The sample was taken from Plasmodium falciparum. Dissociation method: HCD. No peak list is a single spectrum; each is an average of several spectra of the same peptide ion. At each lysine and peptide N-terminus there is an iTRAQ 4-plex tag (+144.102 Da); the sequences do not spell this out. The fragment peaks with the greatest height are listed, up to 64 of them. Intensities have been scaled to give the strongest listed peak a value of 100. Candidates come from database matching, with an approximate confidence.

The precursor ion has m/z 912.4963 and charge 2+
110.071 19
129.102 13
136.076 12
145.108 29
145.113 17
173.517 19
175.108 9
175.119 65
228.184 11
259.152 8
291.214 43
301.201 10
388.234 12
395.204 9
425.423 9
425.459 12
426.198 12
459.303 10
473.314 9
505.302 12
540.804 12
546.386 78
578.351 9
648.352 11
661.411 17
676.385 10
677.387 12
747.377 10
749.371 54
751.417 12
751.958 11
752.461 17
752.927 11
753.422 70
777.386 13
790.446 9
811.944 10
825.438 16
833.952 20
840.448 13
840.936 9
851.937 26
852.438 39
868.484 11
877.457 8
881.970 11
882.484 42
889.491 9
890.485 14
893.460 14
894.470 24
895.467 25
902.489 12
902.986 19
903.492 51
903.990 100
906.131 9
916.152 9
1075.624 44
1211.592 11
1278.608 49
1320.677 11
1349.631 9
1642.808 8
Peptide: FGREDATLEDVKR (very strong, 99%)
Modified residues: only the fixed ones; Chemical formula: C73[13C]6H130N22[15N]2O25; Backbone bonds with an ion: 5 of 12; Order not fixed by the main ion series: F1-R3, E4-D5, A6-E9, V11-K12
Peak identities: 175.119 -> y1 +R | 546.386 -> y3 +VK | 661.411 -> y4 +D | 1075.624 -> y8 | 505.302 -> b3 +FGR | 749.371 -> b5 +ED | 1278.608 -> b10 | 825.438 -> b12++ +VK | 903.492 -> precursor-H2O++ | 903.990 -> precursor-NH3++ | 145.108 -> tag ion